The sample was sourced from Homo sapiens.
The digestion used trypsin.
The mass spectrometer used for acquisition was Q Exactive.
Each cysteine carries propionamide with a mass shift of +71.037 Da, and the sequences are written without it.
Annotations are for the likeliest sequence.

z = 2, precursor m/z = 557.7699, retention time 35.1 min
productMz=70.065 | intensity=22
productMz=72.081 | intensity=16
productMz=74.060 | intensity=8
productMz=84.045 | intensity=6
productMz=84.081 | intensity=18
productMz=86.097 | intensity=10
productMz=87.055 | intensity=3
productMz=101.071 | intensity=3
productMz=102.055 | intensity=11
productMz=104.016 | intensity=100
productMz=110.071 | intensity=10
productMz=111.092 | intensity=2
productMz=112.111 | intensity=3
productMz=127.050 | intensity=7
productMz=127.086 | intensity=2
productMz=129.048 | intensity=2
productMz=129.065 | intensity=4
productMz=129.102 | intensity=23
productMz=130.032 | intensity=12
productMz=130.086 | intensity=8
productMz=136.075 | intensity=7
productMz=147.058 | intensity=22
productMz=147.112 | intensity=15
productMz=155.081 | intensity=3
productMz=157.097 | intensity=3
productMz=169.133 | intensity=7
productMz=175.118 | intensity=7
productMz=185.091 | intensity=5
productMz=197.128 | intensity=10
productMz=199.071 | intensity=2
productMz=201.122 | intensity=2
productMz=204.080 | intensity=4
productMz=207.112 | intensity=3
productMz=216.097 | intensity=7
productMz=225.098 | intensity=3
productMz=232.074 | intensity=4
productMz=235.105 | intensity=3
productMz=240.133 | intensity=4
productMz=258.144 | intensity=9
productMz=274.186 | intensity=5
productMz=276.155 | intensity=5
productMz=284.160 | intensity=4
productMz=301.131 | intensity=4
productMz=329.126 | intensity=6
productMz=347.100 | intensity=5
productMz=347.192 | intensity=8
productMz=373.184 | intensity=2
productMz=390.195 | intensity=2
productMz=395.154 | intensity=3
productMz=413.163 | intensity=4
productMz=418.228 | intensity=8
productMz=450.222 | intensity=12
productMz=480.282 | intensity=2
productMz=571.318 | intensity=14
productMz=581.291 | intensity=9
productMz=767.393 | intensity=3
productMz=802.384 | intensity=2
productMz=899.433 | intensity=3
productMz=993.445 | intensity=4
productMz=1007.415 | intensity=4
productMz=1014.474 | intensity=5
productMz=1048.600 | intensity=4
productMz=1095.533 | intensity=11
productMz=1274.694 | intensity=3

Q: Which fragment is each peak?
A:
175.118 y1+
274.186 y2+
571.318 y5+
373.184 y6++
802.384 y7+
899.433 y8+
450.222 y8++
216.097 b2+
199.071 b2-NH3+
74.060 a1+
70.065 imm. P
72.081 imm. V
84.045 imm. E-H2O
87.055 imm. N
102.055 imm. E

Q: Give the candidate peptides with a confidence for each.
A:
  TNPGCPAEVR (confident)
Probably mixed in: CGDSVYAAEK, 2+, precursor 557.25. Ions: y1+ 147.112, b2+ 232.074, y2+ 276.155, b3+ 347.100, y3+ 347.192, y4+ 418.228, y5+ 581.291, y7+ 767.393